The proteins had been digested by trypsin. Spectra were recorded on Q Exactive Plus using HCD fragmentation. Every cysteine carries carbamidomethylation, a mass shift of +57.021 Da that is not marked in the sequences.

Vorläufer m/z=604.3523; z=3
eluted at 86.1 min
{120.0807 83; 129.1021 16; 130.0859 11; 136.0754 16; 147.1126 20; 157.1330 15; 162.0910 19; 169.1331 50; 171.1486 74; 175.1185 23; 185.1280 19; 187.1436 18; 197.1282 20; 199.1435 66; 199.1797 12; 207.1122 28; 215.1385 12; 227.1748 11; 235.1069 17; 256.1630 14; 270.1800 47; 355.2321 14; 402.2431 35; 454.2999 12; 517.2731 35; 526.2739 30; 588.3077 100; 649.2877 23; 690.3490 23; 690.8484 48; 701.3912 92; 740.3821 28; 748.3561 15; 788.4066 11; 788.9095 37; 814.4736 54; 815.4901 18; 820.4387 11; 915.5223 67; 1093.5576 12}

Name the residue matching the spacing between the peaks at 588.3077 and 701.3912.
The gap amounts to 113.0835; the matching residue is leucine or isoleucine (L/I) at residue mass 113.0841.

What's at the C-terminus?
R (arginine).

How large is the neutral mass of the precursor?
In daltons, 1810.035, from (m/z − 1.00728) × 3.

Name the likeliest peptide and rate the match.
{"VVALAAGSNITLLADQVR": 0.99}

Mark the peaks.
157.1330,internal-AL-CO
171.1486,a2
175.1185,y1
185.1280,internal-AL
187.1436,internal-IT-CO
197.1282,internal-IT-H2O
199.1435,b2
199.1797,internal-LL-CO
215.1385,internal-IT
227.1748,internal-LL
256.1630,internal-ALA
270.1800,b3
355.2321,internal-VALA
402.2431,y3
454.2999,b5
517.2731,y4
588.3077,y5
701.3912,y6
814.4736,y7
915.5223,y8

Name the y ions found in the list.
y1, y3, y4, y5, y6, y7 and y8.

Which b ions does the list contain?
b2, b3 and b5.

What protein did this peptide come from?
1-deoxy-D-xylulose-5-phosphate reductoisomerase (AXG93_2317s1010, A0A176WN44), residues 215 to 232 (other genes whose proteins hold it: 1).

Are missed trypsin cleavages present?
Zero.